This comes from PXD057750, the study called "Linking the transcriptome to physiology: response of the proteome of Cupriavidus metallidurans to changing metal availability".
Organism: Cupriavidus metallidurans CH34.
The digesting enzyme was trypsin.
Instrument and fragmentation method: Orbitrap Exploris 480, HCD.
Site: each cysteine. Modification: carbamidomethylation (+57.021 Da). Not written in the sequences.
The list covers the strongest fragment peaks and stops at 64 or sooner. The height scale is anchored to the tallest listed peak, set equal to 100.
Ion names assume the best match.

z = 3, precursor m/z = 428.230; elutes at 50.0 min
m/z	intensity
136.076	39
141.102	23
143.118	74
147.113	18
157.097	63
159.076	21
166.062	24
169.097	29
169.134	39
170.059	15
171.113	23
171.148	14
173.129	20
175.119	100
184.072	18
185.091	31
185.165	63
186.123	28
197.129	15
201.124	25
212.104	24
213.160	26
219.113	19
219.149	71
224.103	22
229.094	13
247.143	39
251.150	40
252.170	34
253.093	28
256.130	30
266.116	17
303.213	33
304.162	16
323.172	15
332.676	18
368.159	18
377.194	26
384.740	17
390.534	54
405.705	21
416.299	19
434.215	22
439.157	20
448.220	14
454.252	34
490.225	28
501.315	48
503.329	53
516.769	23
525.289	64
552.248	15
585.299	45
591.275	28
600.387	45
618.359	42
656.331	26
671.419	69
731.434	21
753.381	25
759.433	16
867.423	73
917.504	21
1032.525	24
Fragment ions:
ion	m/z
y1 +R	175.12
y2 +K	303.21
y3 +L	416.30
y4 +S	503.33
y4^2+	252.17
y5 +D	618.36
y6 +L	731.43
y8 +GE	917.50
y9 +D	1032.53
y9^2+	516.77
y10^2+ +H	585.30
y10^3+	390.53
b2 +IH	251.15
b4^2+ +DG	212.10
b5 +E	552.25
HDGE internal	439.16
Assignment: IHDGELDSLKR (confident)
Formula: C54H91N17O19
Calculated monoisotopic mass: 1281.6677 Da
Bond coverage: 10 of 10
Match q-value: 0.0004
Protein match: Translation initiation factor IF-2 (infB, Q1LLR6)
Position in protein: 927-937
Organism: Cupriavidus metallidurans
Measured neutral mass: 1281.668 Da